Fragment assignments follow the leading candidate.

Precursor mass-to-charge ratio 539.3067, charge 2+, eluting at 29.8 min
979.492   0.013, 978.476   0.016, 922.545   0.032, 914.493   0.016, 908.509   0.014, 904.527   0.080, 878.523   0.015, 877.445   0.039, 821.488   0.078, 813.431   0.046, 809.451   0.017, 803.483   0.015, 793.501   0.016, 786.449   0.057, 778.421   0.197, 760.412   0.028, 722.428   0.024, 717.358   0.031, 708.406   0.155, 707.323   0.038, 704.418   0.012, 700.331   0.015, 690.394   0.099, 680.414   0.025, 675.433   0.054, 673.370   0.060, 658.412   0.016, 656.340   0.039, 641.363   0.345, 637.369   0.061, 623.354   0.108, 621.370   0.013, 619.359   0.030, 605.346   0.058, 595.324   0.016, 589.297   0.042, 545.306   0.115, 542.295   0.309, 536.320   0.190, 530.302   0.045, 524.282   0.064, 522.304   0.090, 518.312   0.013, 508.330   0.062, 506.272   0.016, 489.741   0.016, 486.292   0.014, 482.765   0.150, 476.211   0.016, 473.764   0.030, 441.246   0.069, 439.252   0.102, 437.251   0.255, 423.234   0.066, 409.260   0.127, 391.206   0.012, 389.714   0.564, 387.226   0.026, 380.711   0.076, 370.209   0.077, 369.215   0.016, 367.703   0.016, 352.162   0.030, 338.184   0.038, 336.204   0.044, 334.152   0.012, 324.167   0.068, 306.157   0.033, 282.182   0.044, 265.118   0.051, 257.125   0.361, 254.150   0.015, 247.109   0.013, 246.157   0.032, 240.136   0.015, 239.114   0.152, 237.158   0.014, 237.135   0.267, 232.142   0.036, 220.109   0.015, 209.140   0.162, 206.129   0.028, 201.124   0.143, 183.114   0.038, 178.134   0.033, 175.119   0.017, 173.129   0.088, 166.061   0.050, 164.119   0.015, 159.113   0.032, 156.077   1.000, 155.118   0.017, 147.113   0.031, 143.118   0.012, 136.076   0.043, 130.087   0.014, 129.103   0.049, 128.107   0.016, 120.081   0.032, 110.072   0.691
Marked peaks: 156.077 = y1, 257.125 = y2, 370.209 = y3, 441.246 = y4, 542.295 = y5, 641.363 = y6, 778.421 = y7, 389.714 = y7(2+), 439.252 = y8(2+), 482.765 = y9(2+), 201.124 = b2, 437.251 = b4, 536.320 = b5, 637.369 = b6, 708.406 = b7, 821.488 = b8, 922.545 = b9, 239.114 = y2-H2O, 423.234 = y4-H2O, 524.282 = y5-H2O, 623.354 = y6-H2O, 760.412 = y7-H2O, 380.711 = y7-H2O(2+), 473.764 = y9-H2O(2+), 183.114 = b2-H2O, 282.182 = b3-H2O, 518.312 = b5-H2O, 619.359 = b6-H2O, 690.394 = b7-H2O, 803.483 = b8-H2O, 904.527 = b9-H2O, 173.129 = a2, 680.414 = a7, 530.302 = precursor-H2O(2+), 209.140 = int. VH-CO, 237.135 = int. VH, 306.157 = int. SVH-H2O, 324.167 = int. SVH, 336.204 = int. VHV, 338.184 = int. HVT, 387.226 = int. TALT, 110.072 = imm(H)
Putative IDs:
1. LSVHVTALTH, 0.99
Error: +0.9 ppm
Intensity explained: 78%
Backbone bonds with an ion: 9 of 9
Source protein: Sialic acid-binding Ig-like lectin 12 (SIGLEC12, Q96PQ1)
Protein positions: 264-273
Taxon: Homo sapiens
Measured neutral mass: 1076.599 Da
Order not shown by the fragments: none

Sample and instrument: This one is from Homo sapiens. Fragmentation by HCD.